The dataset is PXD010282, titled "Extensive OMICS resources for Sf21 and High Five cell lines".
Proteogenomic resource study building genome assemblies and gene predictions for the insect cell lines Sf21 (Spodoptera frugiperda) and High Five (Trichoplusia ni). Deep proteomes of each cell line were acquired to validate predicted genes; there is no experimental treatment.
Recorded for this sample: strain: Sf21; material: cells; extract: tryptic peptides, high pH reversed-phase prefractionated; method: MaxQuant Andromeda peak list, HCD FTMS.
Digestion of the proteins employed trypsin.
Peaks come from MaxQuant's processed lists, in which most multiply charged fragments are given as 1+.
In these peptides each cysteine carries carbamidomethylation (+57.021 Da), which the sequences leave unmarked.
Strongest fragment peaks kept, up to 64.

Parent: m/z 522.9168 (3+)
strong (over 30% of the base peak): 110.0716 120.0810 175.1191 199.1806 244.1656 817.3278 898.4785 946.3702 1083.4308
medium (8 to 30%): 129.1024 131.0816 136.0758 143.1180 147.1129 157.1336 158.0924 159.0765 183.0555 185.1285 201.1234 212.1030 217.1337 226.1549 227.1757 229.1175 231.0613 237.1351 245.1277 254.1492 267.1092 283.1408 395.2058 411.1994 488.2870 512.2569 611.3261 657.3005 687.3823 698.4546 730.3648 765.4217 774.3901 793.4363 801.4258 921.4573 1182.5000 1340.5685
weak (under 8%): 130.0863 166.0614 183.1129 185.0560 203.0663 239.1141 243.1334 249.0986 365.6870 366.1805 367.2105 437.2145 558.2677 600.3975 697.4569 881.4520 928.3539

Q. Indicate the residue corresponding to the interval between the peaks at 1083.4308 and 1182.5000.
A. Peak-to-peak difference 99.0692; matches valine (V), residue mass 99.0684.

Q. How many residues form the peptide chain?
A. Residue count: 13.

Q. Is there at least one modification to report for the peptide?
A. No, none.

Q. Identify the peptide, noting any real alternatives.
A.
1) IISAVHECGYFDR, 99%

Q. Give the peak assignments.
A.
110.0716 → imm. H
120.0810 → imm. F
131.0816 → internal SA-CO
136.0758 → imm. Y
158.0924 → y(1)-NH3
159.0765 → internal SA
175.1191 → y(1)
183.1129 → internal IS-H2O
199.1806 → a(2)
201.1234 → internal IS
227.1757 → b(2)
237.1351 → internal VH
239.1141 → internal HE-CO
249.0986 → internal HE-H2O
267.1092 → internal HE
395.2058 → internal SAVH
437.2145 → y(3)
657.3005 → y(5)
817.3278 → y(6)
928.3539 → y(7)-H2O
946.3702 → y(7)
1083.4308 → y(8)
1182.5000 → y(9)
1340.5685 → y(11)

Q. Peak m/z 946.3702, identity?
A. mz=946.3702; ion=y(7); description=the last 7 residues (ECGYFDR), charge 1+